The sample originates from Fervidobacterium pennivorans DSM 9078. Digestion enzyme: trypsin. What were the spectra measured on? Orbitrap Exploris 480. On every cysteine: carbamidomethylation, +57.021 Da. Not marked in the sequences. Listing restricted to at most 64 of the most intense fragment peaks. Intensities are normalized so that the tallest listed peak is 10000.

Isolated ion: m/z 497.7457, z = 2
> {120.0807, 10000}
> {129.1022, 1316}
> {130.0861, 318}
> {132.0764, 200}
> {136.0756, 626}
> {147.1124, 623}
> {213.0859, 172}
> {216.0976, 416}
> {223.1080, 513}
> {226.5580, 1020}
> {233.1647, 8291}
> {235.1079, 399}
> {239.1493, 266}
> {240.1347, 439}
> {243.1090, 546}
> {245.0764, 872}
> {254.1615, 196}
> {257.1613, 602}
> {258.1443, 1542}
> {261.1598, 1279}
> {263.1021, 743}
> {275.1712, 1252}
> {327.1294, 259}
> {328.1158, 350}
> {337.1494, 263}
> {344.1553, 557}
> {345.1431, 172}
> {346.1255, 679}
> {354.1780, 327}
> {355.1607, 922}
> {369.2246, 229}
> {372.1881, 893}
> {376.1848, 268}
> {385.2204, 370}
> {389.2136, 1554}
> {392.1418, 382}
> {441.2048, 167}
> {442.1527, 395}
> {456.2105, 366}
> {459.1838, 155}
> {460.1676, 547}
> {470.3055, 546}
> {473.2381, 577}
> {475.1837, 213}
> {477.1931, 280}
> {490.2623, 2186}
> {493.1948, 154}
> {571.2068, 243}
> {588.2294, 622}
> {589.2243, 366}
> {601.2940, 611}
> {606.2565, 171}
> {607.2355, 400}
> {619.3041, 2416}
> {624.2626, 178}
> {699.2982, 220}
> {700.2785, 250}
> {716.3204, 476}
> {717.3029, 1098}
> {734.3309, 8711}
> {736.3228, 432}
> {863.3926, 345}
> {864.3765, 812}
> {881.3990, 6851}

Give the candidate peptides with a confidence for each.
IFDETNQK (confidence 99%)

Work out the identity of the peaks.
imm F = 120.0807 | y1-H2O = 129.1022 | y1-NH3 = 130.0861 | y1 = 147.1124 | TN internal = 216.0976 | a2 = 233.1647 | FD-CO internal = 235.1079 | NQ internal = 243.1090 | DE internal = 245.0764 | y2-H2O = 257.1613 | y2-NH3 = 258.1443 | b2 = 261.1598 | FD internal = 263.1021 | y2 = 275.1712 | ETN-H2O internal = 327.1294 | DET-H2O internal = 328.1158 | TNQ internal = 344.1553 | ETN internal = 345.1431 | DET internal = 346.1255 | y3-NH3 = 372.1881 | b3 = 376.1848 | y3 = 389.2136 | FDE internal = 392.1418 | y7²⁺ = 441.2048 | DETN internal = 460.1676 | y4-NH3 = 473.2381 | y4 = 490.2623 | FDET internal = 493.1948 | y5-H2O = 601.2940 | y5 = 619.3041 | y6-H2O = 716.3204 | y6-NH3 = 717.3029 | y6 = 734.3309 | y7-H2O = 863.3926 | y7-NH3 = 864.3765 | y7 = 881.3990

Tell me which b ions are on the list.
b2 and b3.

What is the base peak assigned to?
Ion imm F is the peak at m/z 120.0807: the immonium ion of phenylalanine.

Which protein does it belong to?
Uncharacterized protein (Ferpe_1377, H9UD60), residues 157 to 164.

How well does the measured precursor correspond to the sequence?
Expected m/z 497.7456; deviation +0.1 ppm.